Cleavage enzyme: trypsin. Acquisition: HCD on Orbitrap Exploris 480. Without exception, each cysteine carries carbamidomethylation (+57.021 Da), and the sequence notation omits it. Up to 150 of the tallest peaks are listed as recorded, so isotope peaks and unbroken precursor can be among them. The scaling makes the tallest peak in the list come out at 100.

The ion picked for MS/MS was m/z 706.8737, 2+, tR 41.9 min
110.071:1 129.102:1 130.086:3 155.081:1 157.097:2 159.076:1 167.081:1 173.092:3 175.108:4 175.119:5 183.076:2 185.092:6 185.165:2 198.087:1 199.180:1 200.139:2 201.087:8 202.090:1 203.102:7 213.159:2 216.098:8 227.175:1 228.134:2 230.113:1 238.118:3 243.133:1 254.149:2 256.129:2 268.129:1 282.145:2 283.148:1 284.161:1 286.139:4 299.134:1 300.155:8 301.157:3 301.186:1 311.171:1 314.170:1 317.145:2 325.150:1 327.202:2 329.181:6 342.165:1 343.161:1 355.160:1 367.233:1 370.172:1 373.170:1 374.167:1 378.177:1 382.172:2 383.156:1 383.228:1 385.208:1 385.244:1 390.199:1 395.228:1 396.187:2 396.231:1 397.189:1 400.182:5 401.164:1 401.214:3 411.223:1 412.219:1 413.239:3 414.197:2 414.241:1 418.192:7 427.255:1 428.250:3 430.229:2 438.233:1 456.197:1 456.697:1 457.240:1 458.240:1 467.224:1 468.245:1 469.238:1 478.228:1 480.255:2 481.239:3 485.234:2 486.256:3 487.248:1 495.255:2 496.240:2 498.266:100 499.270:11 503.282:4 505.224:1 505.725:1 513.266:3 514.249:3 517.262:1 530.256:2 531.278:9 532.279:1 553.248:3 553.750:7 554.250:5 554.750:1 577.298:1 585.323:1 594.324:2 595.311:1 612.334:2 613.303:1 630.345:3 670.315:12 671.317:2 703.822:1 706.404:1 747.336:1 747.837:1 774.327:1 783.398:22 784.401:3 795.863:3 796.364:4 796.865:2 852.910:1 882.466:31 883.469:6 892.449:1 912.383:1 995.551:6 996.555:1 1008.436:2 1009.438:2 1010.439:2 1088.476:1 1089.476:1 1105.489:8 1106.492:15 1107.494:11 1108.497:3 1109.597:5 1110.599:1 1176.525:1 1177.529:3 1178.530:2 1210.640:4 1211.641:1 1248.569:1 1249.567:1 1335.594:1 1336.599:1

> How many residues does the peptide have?
13 amino acid residues.

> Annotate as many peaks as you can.
y1 +R 175.119; y3 +PE 401.214; y4 +P 498.266; y6 +GD 670.315; y7 +I 783.398; y8 +V 882.466; y9 +I 995.551; y11 +TN 1210.640; b2 +TT 203.102; b4 +TN 418.192; b5 +I 531.278; b6 +V 630.345; y4-18 480.255; y4-17 481.239; b2-18 185.092; b3-18 286.139; b4-18 400.182; b4-17 401.164; b5-18 513.266; b5-17 514.249; b6-18 612.334; a2 175.108; a4 390.199; a5 503.282; internal-IV-28 185.165; internal-TN-18 198.087; internal-NI-28 200.139; internal-IV 213.159; internal-TN 216.098; internal-NI 228.134; internal-TTN-18 299.134; internal-TNI-18 311.171; internal-TTN 317.145; internal-NIV 327.202; internal-TNI 329.181; internal-VIGD 385.208; internal-TNIV 428.250; internal-TTNI 430.229; y4 M+1 499.270; b5 M+1 532.279; y6 M+1 671.317; y7 M+1 784.401; y8 M+1 883.469; y9 M+1 996.555; y11 M+1 1211.641

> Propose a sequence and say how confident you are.
TTTNIVIGDPPER
Conf.: 0.99
Likely co-fragmented peptide: EAVILPSASAAPPHEDEPER, 3+, precursor 705.68. Ions: b2 201.087; b3 300.155; b4 413.239; y4 530.256; y6 774.327; y8 1008.436; y9 1105.489; y10 1176.525